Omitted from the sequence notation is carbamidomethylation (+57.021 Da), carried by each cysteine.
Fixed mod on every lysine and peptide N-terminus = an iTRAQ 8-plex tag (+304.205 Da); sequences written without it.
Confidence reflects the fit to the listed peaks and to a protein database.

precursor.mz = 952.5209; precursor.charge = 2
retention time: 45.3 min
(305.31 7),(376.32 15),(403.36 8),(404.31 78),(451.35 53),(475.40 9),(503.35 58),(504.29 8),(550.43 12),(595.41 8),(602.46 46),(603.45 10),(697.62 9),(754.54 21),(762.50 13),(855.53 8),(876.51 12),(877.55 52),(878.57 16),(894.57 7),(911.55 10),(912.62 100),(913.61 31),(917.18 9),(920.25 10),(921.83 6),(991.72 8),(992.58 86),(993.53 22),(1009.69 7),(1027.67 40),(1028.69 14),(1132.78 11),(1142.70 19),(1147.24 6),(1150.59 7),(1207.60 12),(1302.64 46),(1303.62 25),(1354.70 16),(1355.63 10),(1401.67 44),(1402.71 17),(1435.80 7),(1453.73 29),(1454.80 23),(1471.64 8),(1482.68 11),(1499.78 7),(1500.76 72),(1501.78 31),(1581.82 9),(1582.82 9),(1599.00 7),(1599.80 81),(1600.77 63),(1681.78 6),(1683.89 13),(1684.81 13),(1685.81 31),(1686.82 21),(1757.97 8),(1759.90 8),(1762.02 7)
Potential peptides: {"VVVCDN[+0.9840]GTGFVK": 0.99}
Molecular formula: C70[13C]14H138N20[15N]2O25S; Precursor mass error: -3.3 ppm; Cleavages seen: 11 of 11; Protein match: Actin-related protein 2 (Actr2, Q5M7U6); Measured neutral mass: 1903.027 Da
Peak identities:
mz,ion
912.62,y6
992.58,b6
404.31,b1
1500.76,y11
503.35,b2
451.35,y1
877.55,b5
602.46,b3
1302.64,y9
1401.67,y10
1027.67,y7
1501.78,y11+i
913.61,y6+i
1453.73,b11
1303.62,y9+i
1454.80,b11+i
993.53,b6+i
754.54,y4
1142.70,y8
1402.71,y10+i
878.57,b5+i
1354.70,b10
376.32,a1
1028.69,y7+i
762.50,b4
550.43,y2
1207.60,b9
1355.63,b10+i
603.45,b3+i
697.62,y3
475.40,a2
504.29,b2+i
855.53,y5
1150.59,b8
1009.69,y7-H2O
1435.80,b11-H2O
894.57,y6-H2O

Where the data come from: Sample from Rattus rattus. Conditions of this sample: material: INS-1E insulinoma cells; strain: INS-1E. Proteins were cut into peptides with trypsin. Acquired on LTQ Orbitrap Velos with CID. Fragment m/z values are accurate only to about 0.5.